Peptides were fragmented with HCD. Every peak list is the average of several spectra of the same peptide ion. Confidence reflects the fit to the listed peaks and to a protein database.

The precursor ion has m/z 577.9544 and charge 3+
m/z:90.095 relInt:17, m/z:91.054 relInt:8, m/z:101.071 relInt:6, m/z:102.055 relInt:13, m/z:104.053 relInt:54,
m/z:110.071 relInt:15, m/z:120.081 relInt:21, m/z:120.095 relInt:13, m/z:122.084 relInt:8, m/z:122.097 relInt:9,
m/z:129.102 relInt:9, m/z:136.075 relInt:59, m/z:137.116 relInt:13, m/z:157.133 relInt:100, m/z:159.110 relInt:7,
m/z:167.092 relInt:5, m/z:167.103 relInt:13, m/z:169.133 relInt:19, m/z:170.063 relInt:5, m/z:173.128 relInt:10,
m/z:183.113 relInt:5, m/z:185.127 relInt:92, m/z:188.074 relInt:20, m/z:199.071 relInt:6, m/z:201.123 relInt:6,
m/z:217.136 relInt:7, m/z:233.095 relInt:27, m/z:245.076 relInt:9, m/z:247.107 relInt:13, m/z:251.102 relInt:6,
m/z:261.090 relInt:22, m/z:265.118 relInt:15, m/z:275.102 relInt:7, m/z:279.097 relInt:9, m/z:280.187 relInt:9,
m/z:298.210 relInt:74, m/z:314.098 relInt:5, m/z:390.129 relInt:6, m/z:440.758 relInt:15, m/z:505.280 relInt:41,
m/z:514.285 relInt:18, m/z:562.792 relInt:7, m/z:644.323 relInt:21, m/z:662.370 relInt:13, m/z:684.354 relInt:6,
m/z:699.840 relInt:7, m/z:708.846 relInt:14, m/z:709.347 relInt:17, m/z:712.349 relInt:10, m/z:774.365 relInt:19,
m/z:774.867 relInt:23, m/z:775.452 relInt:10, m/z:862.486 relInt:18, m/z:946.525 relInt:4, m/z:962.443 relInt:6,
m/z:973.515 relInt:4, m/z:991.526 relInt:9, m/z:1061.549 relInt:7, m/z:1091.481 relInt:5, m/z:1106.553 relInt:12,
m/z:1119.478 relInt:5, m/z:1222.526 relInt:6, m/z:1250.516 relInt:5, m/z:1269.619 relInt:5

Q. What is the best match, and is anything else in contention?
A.
1. ALMEYDESLR[+10.0083]SELR[+10.0083], almost certain

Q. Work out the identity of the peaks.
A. {"102.055": "immonium E", "104.053": "immonium M", "136.075": "immonium Y", "157.133": "a2", "173.128": "internal SL-CO", "183.113": "internal SL-H2O", "185.127": "b2", "201.123": "internal SL", "233.095": "internal ME-CO", "245.076": "internal DE", "251.102": "internal YD-CO", "261.090": "internal ME", "279.097": "internal YD", "298.210": "y2", "440.758": "y7++", "505.280": "y8++", "514.285": "y4", "562.792": "y9++", "644.323": "y10++", "699.840": "y11-H2O++", "708.846": "y11++", "709.347": "y11++ 13C", "774.365": "b13++", "774.867": "b13++ 13C", "1269.619": "y10-H2O"}